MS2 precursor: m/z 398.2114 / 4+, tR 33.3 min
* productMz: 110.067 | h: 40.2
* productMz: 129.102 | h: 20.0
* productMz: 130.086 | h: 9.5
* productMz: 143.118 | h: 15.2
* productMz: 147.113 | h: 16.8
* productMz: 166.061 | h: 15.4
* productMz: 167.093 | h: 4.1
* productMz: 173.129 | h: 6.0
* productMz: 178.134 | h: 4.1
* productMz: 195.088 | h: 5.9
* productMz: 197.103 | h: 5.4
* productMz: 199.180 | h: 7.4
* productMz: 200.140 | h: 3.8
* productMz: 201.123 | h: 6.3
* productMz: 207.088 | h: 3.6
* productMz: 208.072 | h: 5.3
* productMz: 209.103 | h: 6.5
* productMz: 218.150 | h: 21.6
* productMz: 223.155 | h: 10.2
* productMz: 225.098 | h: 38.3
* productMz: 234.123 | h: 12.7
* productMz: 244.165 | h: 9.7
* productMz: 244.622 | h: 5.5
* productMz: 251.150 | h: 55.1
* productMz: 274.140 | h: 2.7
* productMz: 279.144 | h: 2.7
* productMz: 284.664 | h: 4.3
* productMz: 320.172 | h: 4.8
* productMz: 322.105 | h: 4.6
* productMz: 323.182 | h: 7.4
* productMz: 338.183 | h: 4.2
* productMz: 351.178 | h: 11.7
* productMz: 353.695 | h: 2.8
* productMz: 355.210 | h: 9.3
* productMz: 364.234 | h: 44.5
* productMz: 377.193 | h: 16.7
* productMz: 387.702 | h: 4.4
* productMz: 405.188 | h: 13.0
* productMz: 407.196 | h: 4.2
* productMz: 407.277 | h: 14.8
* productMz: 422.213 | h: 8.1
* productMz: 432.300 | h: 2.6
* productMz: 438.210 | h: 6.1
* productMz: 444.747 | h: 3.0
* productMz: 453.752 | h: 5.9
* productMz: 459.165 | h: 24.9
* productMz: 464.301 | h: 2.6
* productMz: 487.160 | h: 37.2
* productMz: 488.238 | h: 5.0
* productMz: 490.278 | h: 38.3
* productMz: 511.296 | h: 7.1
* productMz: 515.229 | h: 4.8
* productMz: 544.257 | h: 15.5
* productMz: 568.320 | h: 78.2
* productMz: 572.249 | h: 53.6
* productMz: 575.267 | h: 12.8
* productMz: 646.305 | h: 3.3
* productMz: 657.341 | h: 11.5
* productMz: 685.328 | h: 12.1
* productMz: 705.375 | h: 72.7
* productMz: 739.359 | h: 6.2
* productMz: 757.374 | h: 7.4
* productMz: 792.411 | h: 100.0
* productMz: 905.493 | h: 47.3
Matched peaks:
| m/z | ion |
|---|---|
| 147.113 | y1 |
| 218.150 | y2 |
| 355.210 | y3 |
| 511.296 | y5 |
| 568.320 | y6 |
| 284.664 | y6++ |
| 705.375 | y7 |
| 792.411 | y8 |
| 905.493 | y9 |
| 251.150 | b2 |
| 364.234 | b3 |
| 515.229 | b4 |
| 572.249 | b5 |
| 685.328 | b6 |
| 129.102 | y1-H2O |
| 130.086 | y1-NH3 |
| 200.140 | y2-H2O |
| 201.123 | y2-NH3 |
| 338.183 | y3-NH3 |
| 387.702 | y8-H2O++ |
| 223.155 | a2 |
| 544.257 | a5 |
| 657.341 | a6 |
| 167.093 | HG-CO internal |
| 195.088 | HG internal |
| 197.103 | SH-CO internal |
| 207.088 | SH-H2O internal |
| 209.103 | HA internal |
| 225.098 | SH internal |
| 322.105 | LC(triox)G internal |
| 351.178 | HGGV internal |
| 459.165 | HLC(triox)G internal |
Plausible peptides:
1) LHLC(triox)GLISHGGVHAK - very likely, 90%
Precursor mass error: +1.3 ppm
Backbone bonds with an ion: 12 of 14
Neutral mass: 1588.816 Da

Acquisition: The biological source of the sample is Sordaria macrospora. Sample details: strain: R19027 (wild type); genotype: wild type; genome: PRJNA391581; material: mycelium; time: 7 days; medium: BMM liquid medium; method: trypsin digestion, pH 8. Proteins were cut into peptides with trypsin.